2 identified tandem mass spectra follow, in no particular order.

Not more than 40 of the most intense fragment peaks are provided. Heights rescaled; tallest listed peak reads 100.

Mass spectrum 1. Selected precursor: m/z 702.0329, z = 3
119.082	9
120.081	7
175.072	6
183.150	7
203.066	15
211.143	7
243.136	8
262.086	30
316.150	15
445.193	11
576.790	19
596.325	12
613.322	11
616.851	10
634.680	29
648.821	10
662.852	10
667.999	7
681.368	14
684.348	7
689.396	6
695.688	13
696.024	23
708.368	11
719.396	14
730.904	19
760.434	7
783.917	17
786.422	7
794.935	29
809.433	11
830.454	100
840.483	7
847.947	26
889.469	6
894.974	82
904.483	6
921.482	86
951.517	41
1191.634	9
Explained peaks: 175.072 is a2+, 203.066 is b2+, 243.136 is internal LE, 316.150 is b3+, 445.193 is b4+, 616.851 is y10++, 634.680 is y16+++, 681.368 is y11++, 696.024 is p-H2O+++, 730.904 is y12++, 786.422 is y13-NH3++, 794.935 is y13++, 830.454 is y14++, 894.974 is y15++, 904.483 is y7+, 951.517 is y16++
Suggested sequence: SDLEAQVESLKEELIC(cam)LK (0.90)
Formula: C90H154N22O33S | Precursor mass error: -0.0 ppm

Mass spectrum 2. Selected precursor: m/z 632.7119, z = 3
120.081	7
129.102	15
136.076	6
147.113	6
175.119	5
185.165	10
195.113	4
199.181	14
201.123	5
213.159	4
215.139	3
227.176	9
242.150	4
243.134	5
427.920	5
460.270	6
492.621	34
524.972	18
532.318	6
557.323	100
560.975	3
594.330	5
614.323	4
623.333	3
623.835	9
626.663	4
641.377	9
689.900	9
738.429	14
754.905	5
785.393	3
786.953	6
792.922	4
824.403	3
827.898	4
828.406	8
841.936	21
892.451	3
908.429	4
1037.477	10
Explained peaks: 175.119 is y1+, 199.181 is a2+, 227.176 is b2+, 524.972 is y15+++, 557.323 is y16+++, 641.377 is y12++, 689.900 is y13++, 738.429 is y14++, 786.953 is y15++
Suggested sequence: LLPPPPPPPPPPALPSRR (0.90)
Formula: C91H146N24O20 | Precursor mass error: -0.3 ppm

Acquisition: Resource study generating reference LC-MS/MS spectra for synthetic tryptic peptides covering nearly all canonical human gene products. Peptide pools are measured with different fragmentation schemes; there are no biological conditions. Sample details: run type: standard. The data were collected using HCD fragmentation. Sample: chemically synthesised peptides.